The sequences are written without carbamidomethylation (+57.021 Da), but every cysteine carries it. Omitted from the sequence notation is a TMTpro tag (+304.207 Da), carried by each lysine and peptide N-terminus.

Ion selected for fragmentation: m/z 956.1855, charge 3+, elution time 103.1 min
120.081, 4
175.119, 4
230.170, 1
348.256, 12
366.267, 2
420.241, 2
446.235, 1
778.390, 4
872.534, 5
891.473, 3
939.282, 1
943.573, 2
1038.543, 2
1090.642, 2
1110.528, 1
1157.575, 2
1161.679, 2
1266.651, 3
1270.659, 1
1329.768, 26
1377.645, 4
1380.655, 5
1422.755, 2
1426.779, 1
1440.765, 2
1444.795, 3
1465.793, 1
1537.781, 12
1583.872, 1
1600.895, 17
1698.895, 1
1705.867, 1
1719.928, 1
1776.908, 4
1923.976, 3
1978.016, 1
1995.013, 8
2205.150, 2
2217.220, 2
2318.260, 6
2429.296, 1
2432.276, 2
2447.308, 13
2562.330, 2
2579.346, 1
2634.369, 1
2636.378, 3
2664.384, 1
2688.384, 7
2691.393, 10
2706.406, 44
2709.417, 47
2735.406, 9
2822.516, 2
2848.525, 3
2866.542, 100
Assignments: {"prec": 2866.54, "y12": 1329.77, "y14": 1600.90, "y22": 2447.31, "b11": 1537.78, "b16": 1995.01, "y7": 872.53, "y1": 175.12, "b14": 1776.91, "b5": 778.39, "immonium F": 120.08, "b6": 891.47, "b15": 1923.98, "y13": 1444.80, "b9": 1266.65, "y9": 1090.64, "y8": 943.57, "b18": 2205.15, "y20": 2217.22, "b1": 420.24, "b20": 2432.28, "b10": 1422.76, "b7": 1038.54, "y10": 1161.68, "b21-NH3": 2562.33, "y22-H2O": 2429.30, "y13-H2O": 1426.78, "y14-NH3": 1583.87, "y15-NH3": 1698.90, "b13": 1705.87, "b21": 2579.35}
First choice: DETGAIFIDRDPAAFAPILNFLR 0.99
Modifications: only the fixed ones
Formula: C126[13C]7H205N31[15N]2O37
Monoisotopic mass: 2865.5350 Da
Precursor error: -0.1 ppm
Intensity explained: 58%
Species: Rattus norvegicus
Precursor neutral mass: 2865.535 Da

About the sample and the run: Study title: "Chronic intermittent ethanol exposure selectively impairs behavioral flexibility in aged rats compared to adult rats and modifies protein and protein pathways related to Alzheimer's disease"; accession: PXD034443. Biological source: Rattus norvegicus. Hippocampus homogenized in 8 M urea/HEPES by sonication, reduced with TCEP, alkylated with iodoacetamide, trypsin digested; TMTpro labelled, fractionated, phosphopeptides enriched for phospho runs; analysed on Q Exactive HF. Experimental condition: material: hippocampus; time: aged (70 weeks old at start); tmt mix: ethanol gavage and water gavage rats; fraction: 11. Peptides were generated by digestion with trypsin. MS/MS acquired on Q Exactive HF.